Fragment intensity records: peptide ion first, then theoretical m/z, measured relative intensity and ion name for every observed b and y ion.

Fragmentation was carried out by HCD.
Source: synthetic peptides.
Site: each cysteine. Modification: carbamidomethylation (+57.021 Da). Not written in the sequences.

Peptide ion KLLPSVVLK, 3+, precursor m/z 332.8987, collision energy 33
147.113[100] (y1) | 242.186[22] (b2) | 260.197[65] (y2) | 270.181[4] (b5^2) | 355.270[46] (b3) | 359.265[30] (y3) | 452.323[3] (b4) | 458.334[10] (y4) |
539.355[14] (b5) | 545.366[8] (y5) | 642.419[2] (y6)

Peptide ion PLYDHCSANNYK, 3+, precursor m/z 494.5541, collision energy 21
147.113[4] (y1) | 211.144[15] (b2) | 313.650[11] (b5^2) | 393.666[16] (b6^2) | 428.685[18] (y7^2) | 437.182[4] (b7^2) | 497.214[14] (y8^2) | 529.722[3] (b9^2) |
538.262[3] (y4) | 554.727[5] (y9^2) | 586.743[11] (b10^2) | 609.299[8] (y5) | 626.293[8] (b5) | 636.259[100] (y10^2) | 668.275[3] (b11^2) | 692.801[64] (y11^2) |
696.331[21] (y6) | 856.362[12] (y7)

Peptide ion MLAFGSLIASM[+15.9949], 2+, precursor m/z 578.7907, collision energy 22
166.053[68] (y1) | 245.132[35] (b2) | 253.085[100] (y2) | 316.169[27] (b3) | 324.122[84] (y3) | 437.206[27] (y4) | 463.237[7] (b4) | 520.259[5] (b5) |
550.291[10] (y5) | 607.291[10] (b6) | 637.323[4] (y6) | 694.344[12] (y7) | 720.375[28] (b7) | 833.459[37] (b8) | 841.412[20] (y8) | 904.496[27] (b9) |
912.450[28] (y9) | 991.528[13] (b10) | 1025.534[3] (y10)

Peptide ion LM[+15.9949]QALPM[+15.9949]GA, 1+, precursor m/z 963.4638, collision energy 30
147.076[2] (y2) | 261.127[9] (b2) | 294.112[8] (y3) | 389.185[13] (b3) | 391.165[100] (y4) | 460.222[30] (b4) | 504.249[9] (y5) | 573.307[9] (b5)

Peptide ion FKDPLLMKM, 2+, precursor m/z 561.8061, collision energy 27
150.058[12] (y1) | 276.171[49] (b2) | 278.153[35] (y2) | 391.198[58] (b3) | 409.194[21] (y3) | 487.281[5] (b8^2) | 488.272[29] (y8^2) | 522.278[9] (y4) |
601.334[7] (b5) | 635.362[4] (y5) | 714.419[22] (b6) | 732.415[100] (y6) | 845.459[41] (b7) | 847.442[93] (y7) | 973.554[5] (b8) | 975.537[7] (y8)

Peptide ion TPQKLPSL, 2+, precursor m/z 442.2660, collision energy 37
132.102[38] (y1) | 199.108[17] (b2) | 219.134[36] (y2) | 316.187[100] (y3) | 327.166[3] (b3) | 391.742[42] (y7^2) | 429.271[20] (y4) | 455.261[13] (b4) |
557.366[17] (y5) | 568.345[19] (b5) | 685.424[14] (y6) | 782.477[3] (y7)

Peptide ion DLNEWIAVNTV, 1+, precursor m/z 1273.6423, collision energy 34
219.134[3] (y2) | 229.118[11] (b2) | 333.177[4] (y3) | 343.161[37] (b3) | 472.204[100] (b4) | 658.283[71] (b5) | 771.367[34] (b6) | 842.404[30] (b7) |
941.473[9] (b8) | 1156.563[2] (b10)

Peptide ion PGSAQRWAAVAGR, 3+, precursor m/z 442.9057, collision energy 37
155.081[13] (b2) | 175.119[27] (y1) | 232.140[5] (y2) | 242.114[4] (b3) | 299.159[2] (b6^2) | 303.178[13] (y3) | 313.151[2] (b4) | 402.246[9] (y4) |
441.209[2] (b5) | 443.754[4] (y8^2) | 473.283[21] (y5) | 507.783[3] (y9^2) | 543.302[10] (y10^2) | 544.320[27] (y6) | 586.818[25] (y11^2) | 597.310[2] (b6) |
615.329[100] (y12^2) | 730.399[30] (y7)